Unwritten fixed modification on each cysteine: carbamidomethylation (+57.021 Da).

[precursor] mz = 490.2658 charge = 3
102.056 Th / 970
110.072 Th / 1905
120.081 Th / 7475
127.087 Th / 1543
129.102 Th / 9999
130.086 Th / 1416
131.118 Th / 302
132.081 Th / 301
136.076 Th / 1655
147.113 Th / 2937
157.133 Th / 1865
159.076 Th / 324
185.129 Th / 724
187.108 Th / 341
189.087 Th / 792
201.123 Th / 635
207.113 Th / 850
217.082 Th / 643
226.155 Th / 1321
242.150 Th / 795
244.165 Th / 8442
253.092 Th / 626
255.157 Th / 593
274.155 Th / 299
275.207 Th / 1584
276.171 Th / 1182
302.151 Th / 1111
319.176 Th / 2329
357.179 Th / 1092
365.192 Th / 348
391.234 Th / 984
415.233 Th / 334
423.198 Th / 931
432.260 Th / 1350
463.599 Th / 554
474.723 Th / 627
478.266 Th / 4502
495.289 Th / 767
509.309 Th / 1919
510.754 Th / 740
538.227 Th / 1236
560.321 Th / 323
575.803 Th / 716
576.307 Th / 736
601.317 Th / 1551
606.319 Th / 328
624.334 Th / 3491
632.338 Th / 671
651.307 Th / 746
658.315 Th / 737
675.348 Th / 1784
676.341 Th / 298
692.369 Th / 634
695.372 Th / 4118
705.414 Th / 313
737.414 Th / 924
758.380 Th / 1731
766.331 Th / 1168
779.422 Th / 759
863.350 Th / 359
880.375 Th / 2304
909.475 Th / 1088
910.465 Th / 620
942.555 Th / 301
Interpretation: [Carbamyl]-FKLQDVADSFKK, 0.99
Calculated monoisotopic mass: 1467.7722 Da
Mass error: +2.3 ppm
Matched intensity: 49%
Measured neutral mass: 1467.776 Da
Fragment matches: y_1-18 (129.102), immonium F (120.081), y_6 (695.372), y_5 (624.334), y_1 (147.113), b_2 (319.176), y_4 (509.309), b_5 (675.348), y_2 (275.207), y_1-17 (130.086), b_3 (432.260), b_2-17 (302.151), int. LQD (357.179), y_8 (909.475), y_9-17^2 (510.754), b_5-17 (658.315), y_10^2 13C (576.307), y_10^2 (575.803), y_4^2 (255.157), b_3-17 (415.233), y_5-18 (606.319), b_4 (560.321)

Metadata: The sample comes from Homo sapiens. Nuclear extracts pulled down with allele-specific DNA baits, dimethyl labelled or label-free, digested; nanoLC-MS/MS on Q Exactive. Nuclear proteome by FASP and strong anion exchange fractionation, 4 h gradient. Protease: trypsin. The peptide ions were fragmented by HCD.